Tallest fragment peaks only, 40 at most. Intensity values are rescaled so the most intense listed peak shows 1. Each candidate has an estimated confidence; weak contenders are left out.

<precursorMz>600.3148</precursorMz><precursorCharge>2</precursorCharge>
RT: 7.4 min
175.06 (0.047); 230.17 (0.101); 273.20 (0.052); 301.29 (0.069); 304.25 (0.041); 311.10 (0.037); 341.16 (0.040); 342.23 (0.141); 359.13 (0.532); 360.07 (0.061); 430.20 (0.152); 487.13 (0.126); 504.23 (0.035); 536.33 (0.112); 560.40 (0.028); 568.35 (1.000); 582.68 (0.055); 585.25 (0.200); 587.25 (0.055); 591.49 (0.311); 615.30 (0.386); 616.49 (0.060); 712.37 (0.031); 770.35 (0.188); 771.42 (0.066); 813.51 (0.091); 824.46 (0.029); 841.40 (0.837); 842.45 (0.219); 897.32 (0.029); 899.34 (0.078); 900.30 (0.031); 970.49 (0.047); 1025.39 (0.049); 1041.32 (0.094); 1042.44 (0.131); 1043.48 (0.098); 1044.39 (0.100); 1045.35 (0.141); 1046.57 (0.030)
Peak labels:
175.06: y1
359.13: y3
585.25: y5
770.35: y7
899.34: y8
301.29: b1
430.20: b2
487.13: b3
615.30: b4
712.37: b5
841.40: b6
1025.39: b8
341.16: y3-H2O
342.23: y3-NH3
824.46: b6-NH3
273.20: a1
587.25: a4
591.49: prec-H2O++
360.07: y3 iso1
616.49: b4 iso1
771.42: y7 iso1
842.45: b6 iso1
900.30: y8 iso1
Best candidate: (tmt)-AEGQPEPSR
Certainty: very high, 99%
Also possible: none
PTMs: a TMT 6/10/11-plex tag on the N-terminus
Chemical formula: C47[13C]4H83N14[15N]O18
Theoretical neutral mass: 1198.6145 Da
Explained intensity: 63%
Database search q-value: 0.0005
Measured neutral mass: 1198.615 Da
Order taken from the database: P7-S8

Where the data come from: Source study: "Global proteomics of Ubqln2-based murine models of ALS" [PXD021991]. Species in the dataset: Homo sapiens and Mus musculus. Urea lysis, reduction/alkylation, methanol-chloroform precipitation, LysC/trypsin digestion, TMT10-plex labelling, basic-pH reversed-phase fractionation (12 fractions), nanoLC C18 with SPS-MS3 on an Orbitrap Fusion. Conditions of this sample: material: hippocampus; tmt channels: Ubqln2 knockout and wild type littermates mixed; method: TMT10-plex SPS-MS3, Orbitrap Fusion; fraction: 4. The protease here was trypsin. Spectra were acquired by CID fragmentation. Fragment masses are of low resolution, good to about 0.5 m/z.